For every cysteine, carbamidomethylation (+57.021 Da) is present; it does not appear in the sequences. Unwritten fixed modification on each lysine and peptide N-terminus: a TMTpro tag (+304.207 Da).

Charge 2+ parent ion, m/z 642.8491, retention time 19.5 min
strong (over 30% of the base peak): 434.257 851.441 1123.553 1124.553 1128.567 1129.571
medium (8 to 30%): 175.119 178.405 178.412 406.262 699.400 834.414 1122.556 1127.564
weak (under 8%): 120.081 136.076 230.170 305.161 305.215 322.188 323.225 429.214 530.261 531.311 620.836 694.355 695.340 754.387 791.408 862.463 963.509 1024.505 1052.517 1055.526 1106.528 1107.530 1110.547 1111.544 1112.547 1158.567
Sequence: EPPAYTFR (0.99)
Chemical formula: C54[13C]7H90N12[15N]2O16; Error: +0.1 ppm; Intensity explained: 45%; Backbone bonds with an ion: 6 of 7; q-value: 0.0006
Interpreted peaks:
* 175.119 = y1 +R
* 322.188 = y2 +F
* 754.387 = y6
* 851.441 = y7 +P
* 434.257 = b1 +E
* 531.311 = b2 +P
* 699.400 = b4 +PA
* 862.463 = b5 +Y
* 963.509 = b6 +T
* 305.161 = y2-NH3
* 834.414 = y7-NH3
* 406.262 = a1
* 429.214 = internal-PPAY
* 530.261 = internal-PPAYT
* 120.081 = F immonium
* 136.076 = Y immonium
* 305.215 = whole tag

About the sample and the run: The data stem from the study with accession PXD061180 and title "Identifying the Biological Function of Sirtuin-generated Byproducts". In terms of species, the sample is from Homo sapiens. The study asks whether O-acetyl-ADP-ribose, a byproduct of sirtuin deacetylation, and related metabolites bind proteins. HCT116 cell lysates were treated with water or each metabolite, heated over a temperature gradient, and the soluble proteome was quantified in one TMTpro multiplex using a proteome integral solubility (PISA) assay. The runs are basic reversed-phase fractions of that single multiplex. Sample details: strain: HCT116; material: cell lysate; extract: soluble fraction after 48-58 °C heat gradient; multiplexed treatments: water control, O-acetyl-ADP-ribose, ADP-ribose, nicotinamide, NAD, AMP (1 mM each). Digestion protease: trypsin. These are HCD spectra acquired on Orbitrap Fusion Lumos.